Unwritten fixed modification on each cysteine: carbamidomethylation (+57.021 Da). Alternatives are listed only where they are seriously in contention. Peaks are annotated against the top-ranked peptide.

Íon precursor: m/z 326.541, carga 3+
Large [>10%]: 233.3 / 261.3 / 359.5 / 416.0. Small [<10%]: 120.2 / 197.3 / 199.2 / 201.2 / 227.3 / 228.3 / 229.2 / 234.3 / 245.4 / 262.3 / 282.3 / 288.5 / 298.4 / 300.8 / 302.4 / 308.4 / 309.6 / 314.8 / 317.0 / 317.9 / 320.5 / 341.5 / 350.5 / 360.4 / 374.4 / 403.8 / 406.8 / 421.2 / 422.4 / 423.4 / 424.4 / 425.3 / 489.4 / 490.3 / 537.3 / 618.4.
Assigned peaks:
- a2+, 233.3
- b2+, 261.3
- y6++, 359.5
- y7++, 416.0
Matches:
1. FLVETIKK: leaning
Precursor neutral mass: 976.601 Da

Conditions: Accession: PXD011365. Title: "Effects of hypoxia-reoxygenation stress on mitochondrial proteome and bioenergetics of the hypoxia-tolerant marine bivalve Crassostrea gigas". The sample analysed here came from Magallana gigas. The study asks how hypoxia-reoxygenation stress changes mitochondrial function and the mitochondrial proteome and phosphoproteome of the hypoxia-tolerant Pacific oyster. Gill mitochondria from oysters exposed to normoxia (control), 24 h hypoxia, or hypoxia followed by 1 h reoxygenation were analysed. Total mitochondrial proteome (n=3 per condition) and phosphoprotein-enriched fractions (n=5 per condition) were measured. Conditions of this sample: material: gill mitochondria; extract: phosphoprotein-enriched mitochondrial proteins. Cleavage enzyme: trypsin. Fragment tolerance: 0.5 m/z.